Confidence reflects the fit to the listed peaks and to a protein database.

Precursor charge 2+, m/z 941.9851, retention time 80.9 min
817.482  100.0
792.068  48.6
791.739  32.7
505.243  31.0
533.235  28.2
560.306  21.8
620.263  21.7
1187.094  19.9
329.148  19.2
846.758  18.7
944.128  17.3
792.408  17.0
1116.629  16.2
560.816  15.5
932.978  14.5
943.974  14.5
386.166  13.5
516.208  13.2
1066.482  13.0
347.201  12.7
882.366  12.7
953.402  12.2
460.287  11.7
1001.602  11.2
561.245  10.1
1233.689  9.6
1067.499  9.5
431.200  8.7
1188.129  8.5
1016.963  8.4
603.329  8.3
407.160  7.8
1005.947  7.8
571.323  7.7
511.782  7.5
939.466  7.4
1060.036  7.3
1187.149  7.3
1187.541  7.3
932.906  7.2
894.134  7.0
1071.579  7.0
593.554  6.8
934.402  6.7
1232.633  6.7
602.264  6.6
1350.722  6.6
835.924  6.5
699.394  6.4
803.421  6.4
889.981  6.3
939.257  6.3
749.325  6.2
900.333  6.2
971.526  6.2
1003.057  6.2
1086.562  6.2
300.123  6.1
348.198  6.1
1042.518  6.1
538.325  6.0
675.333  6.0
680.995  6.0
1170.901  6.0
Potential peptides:
  [Carbamidomethyl]-GVDGFSFDALPFLLEAK, more likely than not
Measured neutral mass: 1881.956 Da
Peak annotations: 329.148 b3, 386.166 b4, 505.243 a5, 533.235 b5, 602.264 b6-H2O, 620.263 b6, 749.325 b7-H2O, 817.482 y7, 882.366 b8, 932.978 p-H2O^2, 953.402 b9, 1001.602 y9, 1066.482 b10, 1116.629 y10, 1350.722 y12

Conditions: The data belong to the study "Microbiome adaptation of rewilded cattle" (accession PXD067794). The sample was taken from Bos taurus. Experimental condition: material: feces; setting: rewilded free-ranging herd, forest and coastal foraging; extract: microbial cell protein, in-gel tryptic digest. The protease here was trypsin. Tandem mass spectra were obtained on timsTOF Pro.